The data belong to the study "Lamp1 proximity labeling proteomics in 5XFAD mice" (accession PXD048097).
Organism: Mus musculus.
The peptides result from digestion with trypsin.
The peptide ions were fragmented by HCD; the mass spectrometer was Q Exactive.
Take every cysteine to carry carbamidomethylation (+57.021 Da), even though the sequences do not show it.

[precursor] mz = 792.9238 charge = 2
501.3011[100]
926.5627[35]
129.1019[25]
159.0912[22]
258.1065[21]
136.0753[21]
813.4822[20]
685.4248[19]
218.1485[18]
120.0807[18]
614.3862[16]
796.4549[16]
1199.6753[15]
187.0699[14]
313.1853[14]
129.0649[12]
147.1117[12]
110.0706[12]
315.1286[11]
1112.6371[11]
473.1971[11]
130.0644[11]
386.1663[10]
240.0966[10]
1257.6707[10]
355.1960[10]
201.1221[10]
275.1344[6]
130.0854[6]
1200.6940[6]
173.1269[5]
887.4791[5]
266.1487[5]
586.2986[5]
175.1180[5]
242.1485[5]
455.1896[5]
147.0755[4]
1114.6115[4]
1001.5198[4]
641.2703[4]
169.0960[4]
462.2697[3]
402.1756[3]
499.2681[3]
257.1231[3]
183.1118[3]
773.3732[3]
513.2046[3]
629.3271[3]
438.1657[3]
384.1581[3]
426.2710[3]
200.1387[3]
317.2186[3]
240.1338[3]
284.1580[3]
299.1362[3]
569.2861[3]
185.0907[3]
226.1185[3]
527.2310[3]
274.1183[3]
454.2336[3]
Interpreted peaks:
129.0649,b2
129.1019,y1-H2O
130.0854,y1-NH3
147.1117,y1
159.0912,immonium W
185.0907,internal-PS
187.0699,internal-GE
200.1387,y2-H2O
201.1221,y2-NH3
218.1485,y2
240.0966,b3-H2O
242.1485,internal-IQ
258.1065,b3
266.1487,internal-PSV-H2O
274.1183,internal-SW
284.1580,internal-PSV
313.1853,internal-IQA
315.1286,internal-GEQ
317.2186,y3
355.1960,internal-PSVA
386.1663,b4
402.1756,internal-QSW
426.2710,internal-IQAL
455.1896,b5-H2O
473.1971,b5
499.2681,internal-WIQA
501.3011,y5
614.3862,y6
641.2703,b6-H2O
685.4248,y7
796.4549,y8-NH3
813.4822,y8
926.5627,y9
1112.6371,y10
1199.6753,y11
What it could be:
* AGEQSWIQALPSVAK (almost certain, 99%)
Intensity explained: 75%; Bond coverage: 12 of 14; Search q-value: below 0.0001; Organism: Mus musculus; Order not fixed by the main ion series: A1-G2, P11-S12